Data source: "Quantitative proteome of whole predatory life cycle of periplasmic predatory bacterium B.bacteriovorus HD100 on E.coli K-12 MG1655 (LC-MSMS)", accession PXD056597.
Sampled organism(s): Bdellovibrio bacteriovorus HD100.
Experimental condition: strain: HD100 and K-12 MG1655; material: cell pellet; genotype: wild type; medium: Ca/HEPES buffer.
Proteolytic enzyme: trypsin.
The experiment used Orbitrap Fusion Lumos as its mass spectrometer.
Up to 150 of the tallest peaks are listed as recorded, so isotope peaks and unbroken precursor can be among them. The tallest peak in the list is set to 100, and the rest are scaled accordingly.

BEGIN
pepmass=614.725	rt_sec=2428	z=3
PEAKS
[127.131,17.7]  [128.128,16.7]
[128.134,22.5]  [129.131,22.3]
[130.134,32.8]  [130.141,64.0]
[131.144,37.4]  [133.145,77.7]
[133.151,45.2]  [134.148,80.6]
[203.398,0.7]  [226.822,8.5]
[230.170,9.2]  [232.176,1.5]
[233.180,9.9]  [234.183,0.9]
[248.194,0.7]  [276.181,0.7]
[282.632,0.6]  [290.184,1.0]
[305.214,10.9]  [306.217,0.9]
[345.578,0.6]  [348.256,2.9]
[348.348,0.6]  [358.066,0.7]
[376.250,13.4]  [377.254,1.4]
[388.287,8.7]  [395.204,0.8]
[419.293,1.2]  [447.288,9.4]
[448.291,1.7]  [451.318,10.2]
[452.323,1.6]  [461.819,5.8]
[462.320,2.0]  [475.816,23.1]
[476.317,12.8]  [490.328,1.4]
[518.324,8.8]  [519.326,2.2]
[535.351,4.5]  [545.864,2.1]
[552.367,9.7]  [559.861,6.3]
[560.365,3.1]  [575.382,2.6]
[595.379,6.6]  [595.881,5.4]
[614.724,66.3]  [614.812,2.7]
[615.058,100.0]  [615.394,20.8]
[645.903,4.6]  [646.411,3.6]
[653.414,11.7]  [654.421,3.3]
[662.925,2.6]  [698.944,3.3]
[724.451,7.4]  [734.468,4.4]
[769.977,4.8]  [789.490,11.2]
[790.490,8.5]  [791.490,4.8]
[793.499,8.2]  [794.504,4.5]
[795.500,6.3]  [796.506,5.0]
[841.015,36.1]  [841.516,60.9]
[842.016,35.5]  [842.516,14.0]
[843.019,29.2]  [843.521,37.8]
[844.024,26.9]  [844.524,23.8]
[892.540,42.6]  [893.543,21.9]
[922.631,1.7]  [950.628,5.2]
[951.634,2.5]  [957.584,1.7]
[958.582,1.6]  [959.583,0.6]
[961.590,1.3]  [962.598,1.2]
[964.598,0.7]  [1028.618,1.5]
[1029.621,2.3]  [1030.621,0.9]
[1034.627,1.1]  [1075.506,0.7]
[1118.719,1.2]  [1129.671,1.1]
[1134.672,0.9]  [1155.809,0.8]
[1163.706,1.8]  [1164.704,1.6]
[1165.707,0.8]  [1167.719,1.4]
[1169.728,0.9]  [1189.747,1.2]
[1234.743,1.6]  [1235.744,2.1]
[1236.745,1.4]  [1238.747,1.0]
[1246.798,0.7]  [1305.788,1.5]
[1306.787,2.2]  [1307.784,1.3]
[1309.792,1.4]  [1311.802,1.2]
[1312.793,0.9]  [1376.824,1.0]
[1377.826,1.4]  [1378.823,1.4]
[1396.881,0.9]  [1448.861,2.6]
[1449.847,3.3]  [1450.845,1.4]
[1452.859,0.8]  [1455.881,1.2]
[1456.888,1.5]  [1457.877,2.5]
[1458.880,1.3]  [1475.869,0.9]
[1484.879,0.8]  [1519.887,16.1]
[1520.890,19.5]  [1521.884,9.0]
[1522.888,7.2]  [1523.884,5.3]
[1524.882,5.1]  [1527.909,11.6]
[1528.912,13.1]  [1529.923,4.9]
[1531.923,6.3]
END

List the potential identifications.
(tmtpro)-AAAK(tmtpro)PAATTK(tmtpro)
ID confidence: confident

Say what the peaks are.
127.131,tag reporter
128.128,tag reporter
128.134,tag reporter
129.131,tag reporter
130.134,tag reporter
130.141,tag reporter
131.144,tag reporter
133.145,tag reporter
133.151,tag reporter
134.148,tag reporter
305.214,cleaved tag
306.217,cleaved tag isotope
348.256,a1
376.250,b1
377.254,b1 isotope
419.293,a2
447.288,b2
448.291,b2 isotope
451.318,y1
452.323,y1 isotope
475.816,b4 2+
476.317,b4 2+ isotope
490.328,a3
518.324,b3
519.326,b3 isotope
552.367,y2
559.861,b6 2+
560.365,b6 2+ isotope
575.382,AAK(tmtpro) internal
595.379,b7 2+
595.881,b7 2+ isotope
614.724,precursor 3+
615.058,precursor 3+ isotope
615.394,precursor 3+ 2nd isotope
645.903,b8 2+
653.414,y3
654.421,y3 isotope
662.925,y7 2+
724.451,y4
892.540,y6
893.543,y6 isotope
922.631,a4
950.628,b4
951.634,b4 isotope
1118.719,b6
1189.747,b7